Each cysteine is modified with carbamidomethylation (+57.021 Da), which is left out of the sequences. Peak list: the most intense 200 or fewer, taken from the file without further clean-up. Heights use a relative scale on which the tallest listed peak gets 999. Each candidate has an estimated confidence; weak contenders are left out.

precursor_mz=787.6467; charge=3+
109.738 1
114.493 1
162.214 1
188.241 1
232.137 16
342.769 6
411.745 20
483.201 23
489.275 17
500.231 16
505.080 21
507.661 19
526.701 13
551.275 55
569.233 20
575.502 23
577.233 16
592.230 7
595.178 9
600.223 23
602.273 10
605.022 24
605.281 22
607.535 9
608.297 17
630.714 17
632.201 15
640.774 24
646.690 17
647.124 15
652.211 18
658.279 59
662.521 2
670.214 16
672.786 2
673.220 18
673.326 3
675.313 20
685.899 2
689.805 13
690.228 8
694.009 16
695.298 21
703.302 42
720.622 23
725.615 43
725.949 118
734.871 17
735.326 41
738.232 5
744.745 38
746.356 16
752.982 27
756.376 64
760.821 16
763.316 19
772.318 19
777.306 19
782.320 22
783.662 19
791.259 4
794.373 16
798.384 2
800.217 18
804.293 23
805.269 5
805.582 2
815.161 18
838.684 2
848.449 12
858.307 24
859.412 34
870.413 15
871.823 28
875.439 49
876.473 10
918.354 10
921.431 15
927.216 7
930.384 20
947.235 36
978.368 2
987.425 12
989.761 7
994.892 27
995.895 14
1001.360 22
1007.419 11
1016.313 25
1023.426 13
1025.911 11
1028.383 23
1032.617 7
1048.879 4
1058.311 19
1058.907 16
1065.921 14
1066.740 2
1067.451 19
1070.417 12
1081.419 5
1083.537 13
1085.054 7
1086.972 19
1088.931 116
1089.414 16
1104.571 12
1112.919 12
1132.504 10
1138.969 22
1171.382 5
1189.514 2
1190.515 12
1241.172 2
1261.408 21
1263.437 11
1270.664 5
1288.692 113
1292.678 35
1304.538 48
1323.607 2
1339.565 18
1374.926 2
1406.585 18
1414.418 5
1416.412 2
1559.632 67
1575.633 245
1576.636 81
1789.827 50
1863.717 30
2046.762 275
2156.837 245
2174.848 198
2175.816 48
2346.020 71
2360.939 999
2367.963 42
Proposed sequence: SVEGGATADSSMNPEDLASQSVR plus an iron(III) ion in place of three protons (+52.911 Da), site not determined
Certainty: possible, 40%
Other possibilities: anything else [possible, 60%]
Peak identities:
489.275: y4
875.439: y8
551.275: y10^2+
608.297: y11^2+
994.892: y19^2+
2174.848: y21
725.615: y21^3+
602.273: b7
1083.537: y10-18
871.823: y16-17^2+
2156.837: y21-18
2360.939: parent

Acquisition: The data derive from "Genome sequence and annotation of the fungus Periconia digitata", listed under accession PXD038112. Sample: Periconia digitata. Sample conditions: strain: Y3 (CNCM I-4278); material: mycelium. The peptides come from proteins digested with trypsin. Acquired on timsTOF Pro.